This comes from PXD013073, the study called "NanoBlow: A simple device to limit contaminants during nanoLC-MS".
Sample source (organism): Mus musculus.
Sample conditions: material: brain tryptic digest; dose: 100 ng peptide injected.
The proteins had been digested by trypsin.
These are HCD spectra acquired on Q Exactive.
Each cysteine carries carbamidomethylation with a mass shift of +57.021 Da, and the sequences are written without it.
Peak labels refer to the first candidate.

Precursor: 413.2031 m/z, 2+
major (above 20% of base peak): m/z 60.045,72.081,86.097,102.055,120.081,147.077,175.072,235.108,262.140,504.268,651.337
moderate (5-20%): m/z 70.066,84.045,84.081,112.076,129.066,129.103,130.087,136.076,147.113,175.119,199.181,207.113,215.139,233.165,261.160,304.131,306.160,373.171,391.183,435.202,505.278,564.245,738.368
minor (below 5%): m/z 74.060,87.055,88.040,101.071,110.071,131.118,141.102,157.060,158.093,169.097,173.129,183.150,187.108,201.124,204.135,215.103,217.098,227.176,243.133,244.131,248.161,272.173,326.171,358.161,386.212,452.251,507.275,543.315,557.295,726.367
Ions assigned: 60.045: a1, 84.045: imm. E-H2O, 84.081: imm. K-NH3, 86.097: imm. L/I, 88.040: imm. D, 102.055: imm. E, 120.081: imm. F, 129.103: y1-H2O, 130.087: y1-NH3, 147.077: a2, 147.113: y1, 157.060: b2-H2O, 175.072: b2, 207.113: SF-CO internal, 215.139: LE-CO internal, 217.098: SF-H2O internal, 233.165: FL-CO internal, 235.108: SF internal, 243.133: LE internal, 244.131: y2-H2O, 261.160: FL internal, 262.140: y2, 304.131: b3-H2O, 326.171: y5(2+), 358.161: LED internal, 373.171: y3-H2O, 391.183: y3, 504.268: y4, 651.337: y5, 738.368: y6
Interpretation: SSFLEDK
How sure: near certain
Mods: none; Elemental formula: C36H56N8O14; Monoisotopic mass: 824.3916 Da; Mass error: +0.1 ppm; Matched intensity: 73%; Backbone bonds with an ion: 6 of 6; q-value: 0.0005; From protein: Microtubule-associated protein 1A (Map1a, Q9QYR6); Location: 1561-1567; Protein's organism: Mus musculus; Order taken from the database: none